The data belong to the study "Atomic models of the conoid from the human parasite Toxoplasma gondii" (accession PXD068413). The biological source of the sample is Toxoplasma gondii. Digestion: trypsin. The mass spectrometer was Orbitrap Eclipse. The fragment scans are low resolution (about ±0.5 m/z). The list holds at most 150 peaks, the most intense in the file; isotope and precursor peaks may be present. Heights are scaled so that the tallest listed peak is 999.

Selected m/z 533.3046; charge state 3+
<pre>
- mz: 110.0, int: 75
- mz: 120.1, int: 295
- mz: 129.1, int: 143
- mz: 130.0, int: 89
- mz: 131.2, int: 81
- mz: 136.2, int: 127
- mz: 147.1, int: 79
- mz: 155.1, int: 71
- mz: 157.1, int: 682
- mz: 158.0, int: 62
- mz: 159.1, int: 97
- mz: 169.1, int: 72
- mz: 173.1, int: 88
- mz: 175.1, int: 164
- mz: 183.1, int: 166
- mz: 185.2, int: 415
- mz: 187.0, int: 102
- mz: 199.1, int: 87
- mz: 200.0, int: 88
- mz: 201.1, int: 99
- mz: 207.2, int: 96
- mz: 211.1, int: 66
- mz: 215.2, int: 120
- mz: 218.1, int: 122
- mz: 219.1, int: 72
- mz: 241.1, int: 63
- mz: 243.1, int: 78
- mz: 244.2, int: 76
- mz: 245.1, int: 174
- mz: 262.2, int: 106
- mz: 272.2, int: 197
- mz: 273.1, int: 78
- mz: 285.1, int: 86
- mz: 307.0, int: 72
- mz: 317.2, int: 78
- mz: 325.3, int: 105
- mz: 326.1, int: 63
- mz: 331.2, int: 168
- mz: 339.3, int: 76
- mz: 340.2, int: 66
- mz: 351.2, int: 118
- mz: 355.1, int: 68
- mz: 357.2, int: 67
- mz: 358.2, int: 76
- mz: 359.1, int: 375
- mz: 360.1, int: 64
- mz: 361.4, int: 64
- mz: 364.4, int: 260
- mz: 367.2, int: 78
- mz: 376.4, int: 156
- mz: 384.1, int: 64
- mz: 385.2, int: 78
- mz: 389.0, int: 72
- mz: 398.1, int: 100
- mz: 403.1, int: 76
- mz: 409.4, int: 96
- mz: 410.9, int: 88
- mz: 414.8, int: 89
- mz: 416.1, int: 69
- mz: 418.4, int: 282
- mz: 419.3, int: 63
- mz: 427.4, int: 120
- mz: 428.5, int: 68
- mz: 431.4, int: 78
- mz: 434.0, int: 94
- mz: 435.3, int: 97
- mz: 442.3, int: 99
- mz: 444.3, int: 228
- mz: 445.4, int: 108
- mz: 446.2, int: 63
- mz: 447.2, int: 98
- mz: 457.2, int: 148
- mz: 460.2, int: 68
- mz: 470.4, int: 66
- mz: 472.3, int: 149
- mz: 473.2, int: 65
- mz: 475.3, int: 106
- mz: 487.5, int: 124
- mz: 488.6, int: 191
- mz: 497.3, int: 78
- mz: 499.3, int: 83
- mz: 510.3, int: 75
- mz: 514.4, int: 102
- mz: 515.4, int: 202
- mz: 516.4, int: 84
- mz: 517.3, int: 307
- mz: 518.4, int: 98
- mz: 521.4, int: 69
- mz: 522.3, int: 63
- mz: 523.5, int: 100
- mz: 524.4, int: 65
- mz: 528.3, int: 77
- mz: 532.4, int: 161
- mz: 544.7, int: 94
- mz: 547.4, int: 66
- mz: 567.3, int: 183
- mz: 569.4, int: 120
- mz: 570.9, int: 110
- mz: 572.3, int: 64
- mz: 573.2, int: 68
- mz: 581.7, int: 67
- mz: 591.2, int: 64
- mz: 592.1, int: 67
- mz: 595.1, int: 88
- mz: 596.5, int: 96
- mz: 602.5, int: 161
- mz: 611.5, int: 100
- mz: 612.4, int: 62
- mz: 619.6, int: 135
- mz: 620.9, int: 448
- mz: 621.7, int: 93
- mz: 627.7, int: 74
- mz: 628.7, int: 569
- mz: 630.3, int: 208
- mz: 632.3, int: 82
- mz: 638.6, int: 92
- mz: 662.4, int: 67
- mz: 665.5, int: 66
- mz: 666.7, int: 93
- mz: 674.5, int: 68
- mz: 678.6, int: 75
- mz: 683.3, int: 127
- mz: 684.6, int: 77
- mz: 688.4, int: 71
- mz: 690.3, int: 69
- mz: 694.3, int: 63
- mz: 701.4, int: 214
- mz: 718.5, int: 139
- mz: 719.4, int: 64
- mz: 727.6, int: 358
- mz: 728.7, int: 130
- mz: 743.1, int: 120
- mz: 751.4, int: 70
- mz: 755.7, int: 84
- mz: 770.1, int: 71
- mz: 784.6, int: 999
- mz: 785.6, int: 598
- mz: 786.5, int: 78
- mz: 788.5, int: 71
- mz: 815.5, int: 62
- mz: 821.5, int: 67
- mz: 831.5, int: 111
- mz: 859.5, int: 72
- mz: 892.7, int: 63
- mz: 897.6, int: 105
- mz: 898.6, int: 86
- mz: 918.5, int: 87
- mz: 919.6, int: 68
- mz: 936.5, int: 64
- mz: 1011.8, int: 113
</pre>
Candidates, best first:
  ALSAPM(ox)NIGPLVSLAK - 99%
PTMs: oxidation on M6
Formula: C71H124N18O21S
Monoisotopic mass: 1596.8909 Da
From protein: GYF domain-containing protein (TGME49_311880, A0A125YI95)
Order taken from the database: A1-L2, P5-M6
Labelled peaks: 147.1 y(1) | 157.1 a(2) | 185.2 b(2) | 218.1 y(2) | 272.2 b(3) | 331.2 y(3) | 418.4 y(4) | 419.3 y(4) isotope | 517.3 y(5) | 518.4 y(5) isotope | 569.4 b(6)-H2O | 628.7 y(12)^2+ | 630.3 y(6) | 701.4 b(7) | 727.6 y(7) | 728.7 y(7) isotope | 784.6 y(8) | 785.6 y(8) isotope | 897.6 y(9) | 1011.8 y(10)